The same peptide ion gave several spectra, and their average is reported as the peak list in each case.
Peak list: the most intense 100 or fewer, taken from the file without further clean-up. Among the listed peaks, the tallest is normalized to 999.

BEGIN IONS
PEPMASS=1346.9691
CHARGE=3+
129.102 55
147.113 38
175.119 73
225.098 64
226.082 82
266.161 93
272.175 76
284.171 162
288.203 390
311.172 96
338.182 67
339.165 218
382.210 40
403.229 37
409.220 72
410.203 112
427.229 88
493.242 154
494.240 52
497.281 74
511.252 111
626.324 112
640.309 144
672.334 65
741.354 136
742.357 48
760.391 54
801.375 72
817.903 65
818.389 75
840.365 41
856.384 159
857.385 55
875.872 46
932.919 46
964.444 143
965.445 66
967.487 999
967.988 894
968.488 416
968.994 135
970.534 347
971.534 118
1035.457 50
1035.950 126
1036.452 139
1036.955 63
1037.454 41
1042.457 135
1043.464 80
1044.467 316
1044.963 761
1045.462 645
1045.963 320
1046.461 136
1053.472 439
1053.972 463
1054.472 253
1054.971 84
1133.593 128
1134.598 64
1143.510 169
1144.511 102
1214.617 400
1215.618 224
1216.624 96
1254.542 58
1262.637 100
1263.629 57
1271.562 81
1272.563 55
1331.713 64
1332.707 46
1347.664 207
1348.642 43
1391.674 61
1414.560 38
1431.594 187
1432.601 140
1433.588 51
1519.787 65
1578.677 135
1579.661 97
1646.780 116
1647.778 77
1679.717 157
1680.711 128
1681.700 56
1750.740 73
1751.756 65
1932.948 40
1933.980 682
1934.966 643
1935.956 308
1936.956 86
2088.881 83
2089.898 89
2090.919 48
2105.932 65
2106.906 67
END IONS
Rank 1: VAFQIIN(+0.98)DELYLDGNARQNLATFC(+57.02)QTWDDENVHK (35%); VAFQIINDELYLDGNARQN(+0.98)LATFC(+57.02)QTWDDENVHK (25%); VAFQIINDELYLDGN(+0.98)ARQNLATFC(+57.02)QTWDDENVHK (15%); VAFQIINDELYLDGNAR(+0.98)QNLATFC(+57.02)QTWDDENVHK (15%)
The fragments leave the site open.
Peak annotations (best match):
y1-H2O	129.102
y1	147.113
y2-H2O	266.161
y2	284.171
int QNLA	427.229
y4	497.281
y5	626.324
y6	741.354
y6 isotope	742.357
y13++	840.365
y7	856.384
y7 isotope	857.385
y14++	875.872
b17++	967.487
b17++ isotope	967.988
b17++ 2nd isotope	968.488
b17++ 3rd isotope	968.994
y8	1042.457
y8 isotope	1043.464
y17-H2O++	1044.467
y17-NH3++	1044.963
y17-NH3++ isotope	1045.462
y17-NH3++ 2nd isotope	1045.963
y17-NH3++ 3rd isotope	1046.461
y17++	1053.472
y17++ isotope	1053.972
y17++ 2nd isotope	1054.472
y17++ 3rd isotope	1054.971
y9	1143.510
y9 isotope	1144.511
y10-NH3	1254.542
y10	1271.562
y10 isotope	1272.563
y11-NH3	1414.560
y11	1431.594
y11 isotope	1432.601
y11 2nd isotope	1433.588
y12	1578.677
y12 isotope	1579.661
y13	1679.717
y13 isotope	1680.711
y13 2nd isotope	1681.700
y14	1750.740
y14 isotope	1751.756
b17	1933.980
b17 isotope	1934.966
b17 2nd isotope	1935.956
b17 3rd isotope	1936.956
y17-NH3	2088.881
y17-NH3 isotope	2089.898
y17-NH3 2nd isotope	2090.919
y17	2105.932
y17 isotope	2106.906

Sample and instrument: The sample comes from Escherichia coli. The spectra were recorded with HCD fragmentation.